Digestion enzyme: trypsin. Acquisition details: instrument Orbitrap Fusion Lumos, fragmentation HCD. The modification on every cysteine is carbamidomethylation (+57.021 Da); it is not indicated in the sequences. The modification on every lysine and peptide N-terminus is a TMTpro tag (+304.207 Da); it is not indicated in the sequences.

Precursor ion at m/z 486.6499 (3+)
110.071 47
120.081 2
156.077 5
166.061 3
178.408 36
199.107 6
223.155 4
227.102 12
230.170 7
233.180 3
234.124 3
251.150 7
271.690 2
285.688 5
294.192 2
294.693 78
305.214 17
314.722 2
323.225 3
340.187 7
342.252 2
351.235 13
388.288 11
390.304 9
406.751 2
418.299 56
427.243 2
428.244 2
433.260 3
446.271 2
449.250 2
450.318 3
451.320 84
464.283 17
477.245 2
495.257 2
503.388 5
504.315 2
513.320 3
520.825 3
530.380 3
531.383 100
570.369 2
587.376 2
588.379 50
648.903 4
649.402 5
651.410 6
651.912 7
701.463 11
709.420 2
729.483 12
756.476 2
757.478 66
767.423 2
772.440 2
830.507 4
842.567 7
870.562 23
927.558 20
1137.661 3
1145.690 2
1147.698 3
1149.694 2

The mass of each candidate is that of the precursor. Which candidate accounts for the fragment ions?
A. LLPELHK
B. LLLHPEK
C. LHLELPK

A, i.e. LLPELHK. Per candidate, the matched b and y ions number 14 for A, 7 for B and 4 for C.

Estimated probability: 99%
Annotation: 451.320 is y1, 588.379 is y2, 294.693 is y2++, 701.463 is y3, 351.235 is y3++, 830.507 is y4, 927.558 is y5, 464.283 is y5++, 520.825 is y6++, 418.299 is b1, 531.383 is b2, 757.478 is b4, 870.562 is b5, 504.315 is b6++, 570.369 is y2-H2O, 406.751 is y4-H2O++, 390.304 is a1, 503.388 is a2, 729.483 is a4, 842.567 is a5, 199.107 is int PE-CO, 223.155 is int LH-CO, 227.102 is int PE, 251.150 is int LH, 340.187 is int LPE, 477.245 is int PELH, 110.071 is imm H, 305.214 is whole tag